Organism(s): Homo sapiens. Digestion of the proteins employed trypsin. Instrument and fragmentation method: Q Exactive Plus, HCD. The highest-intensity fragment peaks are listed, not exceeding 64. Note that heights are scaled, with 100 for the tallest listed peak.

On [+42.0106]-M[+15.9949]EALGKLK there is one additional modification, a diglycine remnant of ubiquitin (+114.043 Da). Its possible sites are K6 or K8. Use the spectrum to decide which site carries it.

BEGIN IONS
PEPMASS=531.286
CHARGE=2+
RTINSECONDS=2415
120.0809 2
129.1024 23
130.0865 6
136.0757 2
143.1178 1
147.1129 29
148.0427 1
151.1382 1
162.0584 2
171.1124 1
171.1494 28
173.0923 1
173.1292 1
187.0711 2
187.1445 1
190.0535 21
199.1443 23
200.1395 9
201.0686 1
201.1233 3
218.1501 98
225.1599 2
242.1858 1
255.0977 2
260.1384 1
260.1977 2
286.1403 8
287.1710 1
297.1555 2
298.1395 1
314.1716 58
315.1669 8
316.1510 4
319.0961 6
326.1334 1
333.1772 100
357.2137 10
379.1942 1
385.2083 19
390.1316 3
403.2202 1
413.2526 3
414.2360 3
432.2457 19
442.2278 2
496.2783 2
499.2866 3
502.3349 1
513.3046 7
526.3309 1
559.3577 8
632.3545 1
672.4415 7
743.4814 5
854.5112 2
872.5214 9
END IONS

y1+ at 147.1129 and y2+ at 260.1977 can be matched with the modification on K6, but not with it on K8. The modification sits at K6, so the peptide is [+42.0106]-M[+15.9949]EALGK[+114.0429]LK.

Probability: 0.99
Fragment ions:
mz,ion
129.1024,y1-H2O+
130.0865,y1-NH3+
147.1129,y1+
162.0584,a1+
190.0535,b1+
242.1858,y2-H2O+
255.0977,b2-CH4SO+
260.1977,y2+
319.0961,b2+
326.1334,b3-CH4SO+
390.1316,b3+
499.2866,precursor-CH4SO++
502.3349,y3+
559.3577,y4+
672.4415,y5+
743.4814,y6+
854.5112,y7-H2O+
872.5214,y7+